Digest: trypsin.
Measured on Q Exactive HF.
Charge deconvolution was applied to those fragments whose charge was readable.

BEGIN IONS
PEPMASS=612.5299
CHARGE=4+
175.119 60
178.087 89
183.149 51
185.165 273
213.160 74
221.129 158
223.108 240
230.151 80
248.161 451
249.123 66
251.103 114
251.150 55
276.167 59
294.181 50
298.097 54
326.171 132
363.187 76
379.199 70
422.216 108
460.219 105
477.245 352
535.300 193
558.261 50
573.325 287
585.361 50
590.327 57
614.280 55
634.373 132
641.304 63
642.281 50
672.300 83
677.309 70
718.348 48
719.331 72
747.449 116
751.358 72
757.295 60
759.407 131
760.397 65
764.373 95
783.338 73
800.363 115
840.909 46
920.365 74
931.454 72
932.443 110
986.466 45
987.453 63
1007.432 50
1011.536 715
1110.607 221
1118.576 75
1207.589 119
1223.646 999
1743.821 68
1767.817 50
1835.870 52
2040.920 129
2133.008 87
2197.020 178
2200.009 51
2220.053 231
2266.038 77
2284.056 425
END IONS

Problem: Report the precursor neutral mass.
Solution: Neutral mass = 4 × (m/z − 1.00728) = 2446.090 Da.

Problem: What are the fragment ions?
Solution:
m/z 248.161: y2
m/z 363.187: y3
m/z 573.325: y5
m/z 759.407: y6
m/z 931.454: y8
m/z 764.373: y13^2
m/z 1743.821: y15
m/z 2040.920: y17
m/z 2197.020: y19
m/z 2284.056: y20
m/z 251.103: b2
m/z 920.365: b8
m/z 230.151: y2-H2O
m/z 932.443: y16-NH3^2
m/z 2133.008: y19-CH4SO
m/z 2220.053: y20-CH4SO
m/z 2266.038: y20-H2O
m/z 223.108: a2
m/z 326.171: PLD internal

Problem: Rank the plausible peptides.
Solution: YSGVC[Carbamidomethyl]HTDLHAM[Oxidation]KGDWPLDTK [fairly confident]

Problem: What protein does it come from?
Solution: alcohol dehydrogenase (SMACR_02442, A0A8S8ZTK0), residues 43 to 63.

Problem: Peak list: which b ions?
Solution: b2 and b8.

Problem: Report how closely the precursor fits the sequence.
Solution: Theoretical m/z 612.5334; mass error -5.7 ppm.